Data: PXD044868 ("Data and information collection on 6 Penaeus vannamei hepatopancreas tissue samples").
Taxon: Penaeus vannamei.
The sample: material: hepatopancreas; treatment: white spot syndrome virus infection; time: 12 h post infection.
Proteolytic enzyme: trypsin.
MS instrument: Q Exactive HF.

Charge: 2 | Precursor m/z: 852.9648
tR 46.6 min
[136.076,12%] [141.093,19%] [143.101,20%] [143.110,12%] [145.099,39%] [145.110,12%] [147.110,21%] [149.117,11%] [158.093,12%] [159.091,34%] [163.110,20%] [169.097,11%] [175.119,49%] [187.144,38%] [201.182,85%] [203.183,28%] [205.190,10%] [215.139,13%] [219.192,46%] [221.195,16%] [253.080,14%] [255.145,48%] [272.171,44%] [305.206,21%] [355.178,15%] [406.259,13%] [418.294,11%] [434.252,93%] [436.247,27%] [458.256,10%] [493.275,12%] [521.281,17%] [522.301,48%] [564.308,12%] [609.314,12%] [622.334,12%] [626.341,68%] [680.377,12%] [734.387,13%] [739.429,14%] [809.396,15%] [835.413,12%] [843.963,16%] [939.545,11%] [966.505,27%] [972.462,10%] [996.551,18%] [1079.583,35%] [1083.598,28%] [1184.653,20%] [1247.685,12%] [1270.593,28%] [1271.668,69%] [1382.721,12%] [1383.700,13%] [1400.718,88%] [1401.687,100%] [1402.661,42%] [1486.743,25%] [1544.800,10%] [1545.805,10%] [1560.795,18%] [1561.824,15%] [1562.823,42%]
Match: [+304.2054]-ESTSGSLLPAWPR - 0.99
Formula: C69[13C]7H121N20[15N]O23
Calculated mass: 1703.9149 Da
Cleavages seen: 10 of 12
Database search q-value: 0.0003
Source protein: Putative FAS-associated factor 2-like (C7M84_010877, A0A423T2Z7)
Organism: Penaeus vannamei
Measured neutral mass: 1703.915 Da
Order taken from the database: S6-L7, P9-A10
Interpreted peaks:
[136.076,12%] [n/a] [141.093,19%] [n/a] [143.101,20%] [n/a] [143.110,12%] [n/a] [145.099,39%] [n/a] [145.110,12%] [n/a] [147.110,21%] [n/a] [149.117,11%] [n/a] [158.093,12%] [y1-NH3] [159.091,34%] [imm. W] [163.110,20%] [n/a] [169.097,11%] [n/a] [175.119,49%] [y1] [187.144,38%] [n/a] [201.182,85%] [n/a] [203.183,28%] [n/a] [205.190,10%] [n/a] [215.139,13%] [n/a] [219.192,46%] [n/a] [221.195,16%] [n/a] [253.080,14%] [n/a] [255.145,48%] [y2-NH3] [272.171,44%] [y2] [305.206,21%] [n/a] [355.178,15%] [internal-PAW] [406.259,13%] [a1] [418.294,11%] [n/a] [434.252,93%] [b1] [436.247,27%] [n/a] [458.256,10%] [y3] [493.275,12%] [n/a] [521.281,17%] [b2] [522.301,48%] [n/a] [564.308,12%] [n/a] [609.314,12%] [y5-NH3] [622.334,12%] [b3] [626.341,68%] [y5] [680.377,12%] [n/a] [734.387,13%] [n/a] [739.429,14%] [y6] [809.396,15%] [n/a] [835.413,12%] [b6-H2O] [843.963,16%] [precursor-H2O++] [939.545,11%] [y8] [966.505,27%] [b7] [972.462,10%] [n/a] [996.551,18%] [y9] [1079.583,35%] [b8] [1083.598,28%] [y10] [1184.653,20%] [y11] [1247.685,12%] [b10] [1270.593,28%] [n/a] [1271.668,69%] [y12] [1382.721,12%] [n/a] [1383.700,13%] [n/a] [1400.718,88%] [n/a] [1401.687,100%] [n/a] [1402.661,42%] [n/a] [1486.743,25%] [n/a] [1544.800,10%] [n/a] [1545.805,10%] [n/a] [1560.795,18%] [n/a] [1561.824,15%] [n/a] [1562.823,42%] [n/a]